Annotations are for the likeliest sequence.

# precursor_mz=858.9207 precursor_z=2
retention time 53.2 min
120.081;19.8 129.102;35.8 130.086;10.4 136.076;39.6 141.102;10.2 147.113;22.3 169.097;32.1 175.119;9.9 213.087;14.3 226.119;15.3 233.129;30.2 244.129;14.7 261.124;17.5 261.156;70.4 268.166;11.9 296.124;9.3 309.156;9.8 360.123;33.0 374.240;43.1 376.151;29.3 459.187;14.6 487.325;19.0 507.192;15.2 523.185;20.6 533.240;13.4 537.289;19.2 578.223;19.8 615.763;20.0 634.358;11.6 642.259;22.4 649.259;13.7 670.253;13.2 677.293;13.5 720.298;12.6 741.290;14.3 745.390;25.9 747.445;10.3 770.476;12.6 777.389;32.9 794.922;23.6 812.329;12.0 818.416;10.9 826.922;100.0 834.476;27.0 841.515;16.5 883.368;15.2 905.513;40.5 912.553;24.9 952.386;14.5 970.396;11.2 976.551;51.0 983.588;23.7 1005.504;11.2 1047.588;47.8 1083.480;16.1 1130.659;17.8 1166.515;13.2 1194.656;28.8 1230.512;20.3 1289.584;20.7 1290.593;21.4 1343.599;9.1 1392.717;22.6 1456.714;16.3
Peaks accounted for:
- F immonium, 120.08
- y1-H2O, 129.10
- y1-NH3, 130.09
- Y immonium, 136.08
- y1, 147.11
- internal PD, 213.09
- a2, 233.13
- y2-NH3, 244.13
- b2, 261.12
- y2, 261.16
- internal PDM[Oxidation], 360.12
- y3, 374.24
- b3, 376.15
- b4-CH4SO, 459.19
- y4, 487.33
- internal PDM[Oxidation]F, 507.19
- b4, 523.19
- y5, 634.36
- a5, 642.26
- b5, 670.25
- b6-CH4SO, 677.29
- b6, 741.29
- y14-CH4SO^2, 745.39
- y6, 747.45
- y7-CH4SO, 770.48
- y14^2, 777.39
- b7, 812.33
- prec-CH4SO^2, 826.92
- y7, 834.48
- y8-CH4SO, 841.52
- b8, 883.37
- y8, 905.51
- y9-CH4SO, 912.55
- b9-H2O, 952.39
- b9, 970.40
- y9, 976.55
- y10-CH4SO, 983.59
- y10, 1047.59
- b10, 1083.48
- y11-CH4SO, 1130.66
- b11-CH4SO, 1166.52
- y11, 1194.66
- b11, 1230.51
- b12, 1343.60
- y13-CH4SO, 1392.72
Leading candidate: YPDM[Oxidation]FAAASLM[Oxidation]ILNK (99%)
Chemical formula: C77H121N17O23S2
Calculated mass: 1715.8263 Da
Error: +0.3 ppm
Bonds covered: 14 of 14
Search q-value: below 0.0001
Observed mass: 1715.827 Da
Order not fixed by the main ion series: none

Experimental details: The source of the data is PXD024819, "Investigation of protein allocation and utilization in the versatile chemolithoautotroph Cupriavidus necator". This one is from Cupriavidus necator H16. Conditions of this sample: strain: H16 (DSM 428); genome: GCA_000009285.2; material: whole cells; setting: chemostat steady state; medium: minimal medium, ammonium limitation (fructose carbon source); dilution rate: 0.25 per hour. Proteins were subjected to digestion with trypsin. Spectra were recorded on Q Exactive HF using HCD fragmentation.